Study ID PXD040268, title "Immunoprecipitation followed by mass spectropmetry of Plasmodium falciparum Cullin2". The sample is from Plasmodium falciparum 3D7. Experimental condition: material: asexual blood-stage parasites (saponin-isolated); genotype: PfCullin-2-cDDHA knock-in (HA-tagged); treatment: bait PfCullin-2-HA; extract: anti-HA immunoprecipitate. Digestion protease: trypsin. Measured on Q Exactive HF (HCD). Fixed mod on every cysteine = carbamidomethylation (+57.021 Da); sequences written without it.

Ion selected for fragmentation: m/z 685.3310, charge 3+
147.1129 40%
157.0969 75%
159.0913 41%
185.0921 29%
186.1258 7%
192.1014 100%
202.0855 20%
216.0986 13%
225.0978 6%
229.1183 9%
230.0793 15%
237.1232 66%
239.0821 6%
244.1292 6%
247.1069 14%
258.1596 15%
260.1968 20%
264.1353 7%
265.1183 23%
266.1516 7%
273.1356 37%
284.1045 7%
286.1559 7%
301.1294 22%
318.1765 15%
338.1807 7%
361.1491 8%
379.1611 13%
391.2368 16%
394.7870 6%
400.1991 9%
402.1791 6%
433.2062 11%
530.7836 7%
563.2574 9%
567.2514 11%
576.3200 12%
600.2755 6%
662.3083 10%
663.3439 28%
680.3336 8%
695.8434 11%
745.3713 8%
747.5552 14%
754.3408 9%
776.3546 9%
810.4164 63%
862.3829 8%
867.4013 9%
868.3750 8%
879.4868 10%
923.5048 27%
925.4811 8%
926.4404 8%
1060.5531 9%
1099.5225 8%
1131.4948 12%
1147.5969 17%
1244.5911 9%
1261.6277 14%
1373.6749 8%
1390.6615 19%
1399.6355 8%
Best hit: YTNWVENSHIFSGQMIK
Conf.: 99%
Monoisotopic mass: 2052.9727 Da; Precursor error: -0.8 ppm; Intensity explained: 58%; Bond coverage: 14 of 16; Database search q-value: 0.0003; Protein: Ubiquitin-like protein, putative (PF3D7_0922100, Q8I2T2); Observed mass: 2052.971 Da; Residues the ladder does not order: Y1-T2, G13-Q14
What each peak is:
237.1232  a2
810.4164  y7
159.0913  Imm-W
147.1129  y1
273.1356  internal NW-CO
663.3439  y6
923.5048  y8
265.1183  b2
301.1294  internal NW
260.1968  y2
1390.6615  y12
1147.5969  y10
391.2368  y3
258.1596  internal WV-CO
1261.6277  y11
247.1069  b2-H2O
216.0986  internal TN
379.1611  b3
1131.4948  b9
576.3200  y5
695.8434  y12 2+
1060.5531  y9
1244.5911  b10
400.1991  internal NWV
229.1183  internal VE
745.3713  y13 2+
1373.6749  y12-NH3
361.1491  b3-H2O
338.1807  internal SHI
530.7836  y9 2+
286.1559  internal WV
225.0978  internal SH
402.1791  internal TNW